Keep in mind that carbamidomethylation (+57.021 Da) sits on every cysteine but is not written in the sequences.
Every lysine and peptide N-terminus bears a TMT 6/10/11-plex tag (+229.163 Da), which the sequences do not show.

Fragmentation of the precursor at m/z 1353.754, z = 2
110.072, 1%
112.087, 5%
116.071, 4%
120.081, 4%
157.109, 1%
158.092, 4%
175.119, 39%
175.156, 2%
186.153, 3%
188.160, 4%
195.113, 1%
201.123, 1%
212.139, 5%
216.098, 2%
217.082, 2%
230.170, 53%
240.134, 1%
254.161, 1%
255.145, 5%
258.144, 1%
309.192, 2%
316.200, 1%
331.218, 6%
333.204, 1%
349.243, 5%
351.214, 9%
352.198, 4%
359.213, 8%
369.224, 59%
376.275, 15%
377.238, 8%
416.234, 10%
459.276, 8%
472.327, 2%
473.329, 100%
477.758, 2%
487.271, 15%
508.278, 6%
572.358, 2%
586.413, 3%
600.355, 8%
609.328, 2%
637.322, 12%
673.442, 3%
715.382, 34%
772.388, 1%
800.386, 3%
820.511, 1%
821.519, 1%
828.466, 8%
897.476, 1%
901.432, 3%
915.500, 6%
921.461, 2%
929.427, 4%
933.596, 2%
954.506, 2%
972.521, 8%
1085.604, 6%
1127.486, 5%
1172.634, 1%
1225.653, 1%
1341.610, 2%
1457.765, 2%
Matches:
1. EGALDLSGLSAVDTSQLFSIPK - 99%
PTMs: only the fixed ones
Molecular formula: C115[13C]8H202N26[15N]2O39
Calculated mass: 2705.4893 Da
Species: Mus musculus
Neutral mass: 2705.493 Da
Annotation: 376.275 y1 | 473.329 y2 | 586.413 y3 | 673.442 y4 | 820.511 y5 | 933.596 y6 | 359.213 b1 | 416.234 b2 | 487.271 b3 | 600.355 b4 | 715.382 b5 | 828.466 b6 | 915.500 b7 | 972.521 b8 | 1085.604 b9 | 1172.634 b10 | 1457.765 b13 | 954.506 b8-18 | 1225.653 b11-18 | 331.218 a1 | 459.276 a3 | 572.358 a4 | 201.123 int(LS) | 216.098 int(SQ) | 217.082 int(DT) | 240.134 int(LSG-18) | 258.144 int(LSG) | 120.081 immonium F | 230.170 cleaved tag | 821.519 y5 isotope
Probably mixed in: FMEYEM(+15.99)DLTFVGVVGM(+15.99)LDPPR (2+), giving 175.119 y1 | 369.224 y3 | 508.278 b2 | 637.322 b3 | 800.386 b4 | 929.427 b5

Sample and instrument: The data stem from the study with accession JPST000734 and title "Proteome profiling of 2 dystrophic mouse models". The sample analysed here came from Mus musculus. The sample: strain: C57BL/6 background; material: tibialis anterior muscle; health: mixed: healthy and Duchenne muscular dystrophy models; multiplexed genotypes: wild type, mdx, mdx52 (3 mice each); fraction: IEF fraction 08. The protease here was trypsin. Mass spectrometer: Q Exactive. Fragmentation method: HCD.